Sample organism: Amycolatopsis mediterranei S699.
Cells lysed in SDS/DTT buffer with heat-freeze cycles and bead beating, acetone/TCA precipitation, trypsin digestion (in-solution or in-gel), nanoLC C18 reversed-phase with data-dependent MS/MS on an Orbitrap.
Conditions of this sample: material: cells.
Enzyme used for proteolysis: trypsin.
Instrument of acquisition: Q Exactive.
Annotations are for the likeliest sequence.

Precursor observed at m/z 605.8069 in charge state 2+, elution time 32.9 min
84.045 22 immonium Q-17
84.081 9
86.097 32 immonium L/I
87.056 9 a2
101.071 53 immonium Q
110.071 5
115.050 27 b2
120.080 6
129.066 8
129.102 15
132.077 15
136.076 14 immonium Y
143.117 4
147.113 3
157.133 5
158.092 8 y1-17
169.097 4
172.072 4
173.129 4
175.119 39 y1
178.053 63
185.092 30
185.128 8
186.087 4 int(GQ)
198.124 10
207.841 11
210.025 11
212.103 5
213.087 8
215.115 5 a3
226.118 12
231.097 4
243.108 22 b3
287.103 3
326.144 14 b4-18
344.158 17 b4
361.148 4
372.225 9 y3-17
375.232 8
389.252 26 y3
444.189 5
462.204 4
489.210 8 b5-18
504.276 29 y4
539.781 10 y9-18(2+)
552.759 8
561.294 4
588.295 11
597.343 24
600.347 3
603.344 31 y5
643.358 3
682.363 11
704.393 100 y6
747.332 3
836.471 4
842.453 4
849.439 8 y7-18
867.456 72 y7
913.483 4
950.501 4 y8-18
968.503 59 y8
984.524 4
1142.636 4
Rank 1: GGQTYTVDTLR, confident, 99%
Mods: none; Bond coverage: 8 of 10; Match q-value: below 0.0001; From protein: Probable nicotinate-nucleotide adenylyltransferase (nadD, A0A9R0P2V3); Location: 74-84; Species: Amycolatopsis mediterranei; Measured neutral mass: 1209.599 Da; Order not shown by the fragments: T9-L10